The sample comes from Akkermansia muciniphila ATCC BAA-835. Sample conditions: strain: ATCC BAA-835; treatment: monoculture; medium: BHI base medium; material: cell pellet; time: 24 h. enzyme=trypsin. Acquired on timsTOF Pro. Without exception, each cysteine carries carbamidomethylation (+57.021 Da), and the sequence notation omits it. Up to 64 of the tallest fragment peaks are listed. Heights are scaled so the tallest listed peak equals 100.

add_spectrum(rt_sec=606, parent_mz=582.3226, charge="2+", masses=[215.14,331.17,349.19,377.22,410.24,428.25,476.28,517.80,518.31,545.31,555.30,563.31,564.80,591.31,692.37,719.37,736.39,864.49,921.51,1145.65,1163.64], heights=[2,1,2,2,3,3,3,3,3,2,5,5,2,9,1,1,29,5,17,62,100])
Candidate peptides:
#1 ELGKYPVTTR (99%)
PTMs: none
Formula: C52H86N14O16
Theoretical neutral mass: 1162.6346 Da
Intensity explained: 72%
Backbone bonds with an ion: 7 of 9
Organism: Akkermansia muciniphila
Precursor neutral mass: 1162.631 Da
Residues whose order the peaks leave open: T8-R10
Fragment matches: 215.14 a2, 349.19 int(GKY), 377.22 y3, 410.24 b4-H2O, 428.25 b4, 476.28 y4, 517.80 y9^2, 518.31 y9^2 iso1, 563.31 a5, 591.31 b5, 719.37 y6-NH3, 736.39 y6, 864.49 y7, 921.51 y8, 1163.64 prec